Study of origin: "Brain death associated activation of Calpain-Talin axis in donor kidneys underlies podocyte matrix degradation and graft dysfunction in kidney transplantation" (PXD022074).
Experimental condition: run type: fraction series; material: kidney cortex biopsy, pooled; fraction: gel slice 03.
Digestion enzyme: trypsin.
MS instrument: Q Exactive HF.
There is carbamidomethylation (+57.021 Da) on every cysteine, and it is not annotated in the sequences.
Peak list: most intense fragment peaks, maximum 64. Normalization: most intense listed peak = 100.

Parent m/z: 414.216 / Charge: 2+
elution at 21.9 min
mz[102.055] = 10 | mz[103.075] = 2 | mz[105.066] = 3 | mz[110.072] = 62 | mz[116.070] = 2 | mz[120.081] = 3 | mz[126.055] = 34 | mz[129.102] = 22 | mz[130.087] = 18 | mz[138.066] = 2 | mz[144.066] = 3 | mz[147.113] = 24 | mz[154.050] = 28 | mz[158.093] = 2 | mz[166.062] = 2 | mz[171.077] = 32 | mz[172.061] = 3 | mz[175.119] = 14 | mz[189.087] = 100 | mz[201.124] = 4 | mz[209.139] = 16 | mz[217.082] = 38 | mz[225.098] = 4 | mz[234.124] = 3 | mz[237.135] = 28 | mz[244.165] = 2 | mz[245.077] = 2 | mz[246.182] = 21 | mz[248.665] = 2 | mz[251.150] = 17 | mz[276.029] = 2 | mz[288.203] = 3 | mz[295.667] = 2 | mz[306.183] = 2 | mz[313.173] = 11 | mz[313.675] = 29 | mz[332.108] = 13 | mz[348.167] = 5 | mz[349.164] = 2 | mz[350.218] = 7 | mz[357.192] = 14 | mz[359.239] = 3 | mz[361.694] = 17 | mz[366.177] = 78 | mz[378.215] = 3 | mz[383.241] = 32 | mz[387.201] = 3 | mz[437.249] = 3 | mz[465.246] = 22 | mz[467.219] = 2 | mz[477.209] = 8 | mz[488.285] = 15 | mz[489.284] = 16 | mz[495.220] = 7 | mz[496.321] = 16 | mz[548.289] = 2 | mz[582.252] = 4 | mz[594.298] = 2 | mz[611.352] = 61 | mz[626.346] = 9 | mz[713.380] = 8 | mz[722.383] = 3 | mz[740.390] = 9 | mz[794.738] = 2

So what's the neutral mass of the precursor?
826.417 Da [(m/z − 1.00728) × 2].

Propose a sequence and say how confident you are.
SEDIHVK (high)

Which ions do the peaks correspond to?
102.055: Imm-E, 110.072: Imm-H, 129.102: y1-H2O, 130.087: y1-NH3, 147.113: y1, 189.087: a2, 209.139: int. HV-CO, 217.082: b2, 237.135: int. HV, 245.077: int. ED, 246.182: y2, 248.665: y4^2+, 251.150: int. IH, 306.183: y5^2+, 332.108: b3, 350.218: int. IHV, 361.694: y6-H2O^2+, 366.177: int. DIH, 383.241: y3, 465.246: int. DIHV, 495.220: int. EDIH, 496.321: y4, 582.252: b5, 611.352: y5, 722.383: y6-H2O, 740.390: y6

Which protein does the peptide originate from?
Intermembrane lipid transfer protein VPS13C (VPS13C, Q709C8), residues 2786 to 2792.